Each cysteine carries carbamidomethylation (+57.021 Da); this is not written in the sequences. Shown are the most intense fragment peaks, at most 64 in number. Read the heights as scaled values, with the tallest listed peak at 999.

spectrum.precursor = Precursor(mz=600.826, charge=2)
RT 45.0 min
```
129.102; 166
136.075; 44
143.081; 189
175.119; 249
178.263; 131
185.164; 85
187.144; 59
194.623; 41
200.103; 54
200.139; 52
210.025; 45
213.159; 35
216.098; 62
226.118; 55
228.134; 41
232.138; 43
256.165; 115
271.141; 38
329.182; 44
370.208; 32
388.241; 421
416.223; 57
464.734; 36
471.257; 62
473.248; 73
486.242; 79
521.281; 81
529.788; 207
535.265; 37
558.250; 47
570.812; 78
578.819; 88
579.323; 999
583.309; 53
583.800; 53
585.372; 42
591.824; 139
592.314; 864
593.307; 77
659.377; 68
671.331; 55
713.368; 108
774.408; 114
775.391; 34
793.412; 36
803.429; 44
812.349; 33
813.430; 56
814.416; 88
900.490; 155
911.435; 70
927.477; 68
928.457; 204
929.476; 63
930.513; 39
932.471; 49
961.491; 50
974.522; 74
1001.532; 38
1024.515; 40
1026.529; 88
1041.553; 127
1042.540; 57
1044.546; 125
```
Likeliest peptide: [Carbamyl]-VLNTNIDGRR (confidence 0.90)
Calculated mass: 1199.6371 Da | Intensity explained: 48% | Bond coverage: 6 of 9 | Observed mass: 1199.637 Da | Residues whose order the peaks leave open: N5-D7, G8-R9
Marked peaks:
m/z 143.081: b1+
m/z 175.119: y1+
m/z 200.139: int(LN-CO)
m/z 216.098: int(NT)
m/z 228.134: int(LN)
m/z 256.165: b2+
m/z 329.182: int(LNT)
m/z 370.208: b3+
m/z 388.241: y3+
m/z 416.223: y7++
m/z 464.734: y8-NH3++
m/z 471.257: b4+
m/z 473.248: y8++
m/z 486.242: y4-NH3+
m/z 529.788: y9++
m/z 591.824: precursor-H2O++
m/z 592.314: precursor-NH3++
m/z 713.368: y6-NH3+
m/z 813.430: y7-H2O+
m/z 814.416: y7-NH3+
m/z 927.477: y8-H2O+
m/z 928.457: y8-NH3+
m/z 1026.529: b9+

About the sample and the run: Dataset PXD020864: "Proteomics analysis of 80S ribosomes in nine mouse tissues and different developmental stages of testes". Species: Mus musculus. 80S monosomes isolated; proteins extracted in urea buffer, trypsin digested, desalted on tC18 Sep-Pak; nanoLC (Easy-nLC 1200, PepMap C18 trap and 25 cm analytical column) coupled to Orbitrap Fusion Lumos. Conditions of this sample: material: kidney; time: adult; extract: 80S ribosome (monosome) proteins. Digestion protease: trypsin. Instrument used: Orbitrap Fusion Lumos. Fragmentation used: HCD.